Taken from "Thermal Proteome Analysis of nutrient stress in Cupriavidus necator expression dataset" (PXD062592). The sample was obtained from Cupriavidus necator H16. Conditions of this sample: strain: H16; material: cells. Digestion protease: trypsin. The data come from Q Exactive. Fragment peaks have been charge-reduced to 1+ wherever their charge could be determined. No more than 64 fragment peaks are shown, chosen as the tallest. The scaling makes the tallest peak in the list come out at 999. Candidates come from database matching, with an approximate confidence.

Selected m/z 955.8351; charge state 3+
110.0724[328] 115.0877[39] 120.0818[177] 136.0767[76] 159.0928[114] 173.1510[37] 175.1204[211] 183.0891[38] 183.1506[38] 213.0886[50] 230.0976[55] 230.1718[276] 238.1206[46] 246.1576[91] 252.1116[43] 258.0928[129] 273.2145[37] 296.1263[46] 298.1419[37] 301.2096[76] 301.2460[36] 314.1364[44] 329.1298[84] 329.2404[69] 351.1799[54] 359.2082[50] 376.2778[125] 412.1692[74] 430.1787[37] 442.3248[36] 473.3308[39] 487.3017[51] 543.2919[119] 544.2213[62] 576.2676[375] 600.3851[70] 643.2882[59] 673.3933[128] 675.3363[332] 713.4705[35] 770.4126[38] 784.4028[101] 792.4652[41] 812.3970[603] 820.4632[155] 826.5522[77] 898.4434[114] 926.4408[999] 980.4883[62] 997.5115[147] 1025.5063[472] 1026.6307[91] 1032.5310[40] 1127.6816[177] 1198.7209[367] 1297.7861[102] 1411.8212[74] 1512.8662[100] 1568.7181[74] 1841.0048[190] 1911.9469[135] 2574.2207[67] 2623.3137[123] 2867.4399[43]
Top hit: (tmt)-AC(cam)DVHNVPC(cam)ATNVATAELLIAGLAR, 99%
Molecular formula: C119[13C]4H206N35[15N]O38S2
Theoretical neutral mass: 2864.4840 Da
Cleavages seen: 19 of 24
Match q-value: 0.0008
Neutral mass: 2864.483 Da
Stretches of unproven order: C2-D3, P8-C9, A16-E17, A21-L23
Matched peaks:
110.0724[328][imm H] 115.0877[39][none] 120.0818[177][none] 136.0767[76][none] 159.0928[114][none] 173.1510[37][none] 175.1204[211][y1+] 183.0891[38][none] 183.1506[38][none] 213.0886[50][none] 230.0976[55][internal PC(cam)-CO] 230.1718[276][cleaved tag] 238.1206[46][none] 246.1576[91][y2+] 252.1116[43][internal HN] 258.0928[129][internal PC(cam)] 273.2145[37][a1+] 296.1263[46][none] 298.1419[37][none] 301.2096[76][b1+] 301.2460[36][none] 314.1364[44][none] 329.1298[84][internal PC(cam)A] 329.2404[69][none] 351.1799[54][internal VHN] 359.2082[50][none] 376.2778[125][none] 412.1692[74][none] 430.1787[37][internal PC(cam)AT] 442.3248[36][none] 473.3308[39][none] 487.3017[51][y5+] 543.2919[119][none] 544.2213[62][internal PC(cam)ATN] 576.2676[375][b3+] 600.3851[70][y6+] 643.2882[59][internal PC(cam)ATNV] 673.3933[128][none] 675.3363[332][b4+] 713.4705[35][y7+] 770.4126[38][none] 784.4028[101][a5+] 792.4652[41][y16++] 812.3970[603][b5+] 820.4632[155][none] 826.5522[77][y8+] 898.4434[114][a6+] 926.4408[999][b6+] 980.4883[62][none] 997.5115[147][a7+] 1025.5063[472][b7+] 1026.6307[91][y10+] 1032.5310[40][none] 1127.6816[177][y11+] 1198.7209[367][y12+] 1297.7861[102][y13+] 1411.8212[74][y14+] 1512.8662[100][y15+] 1568.7181[74][b12+] 1841.0048[190][y18+] 1911.9469[135][none] 2574.2207[67][none] 2623.3137[123][none] 2867.4399[43][none]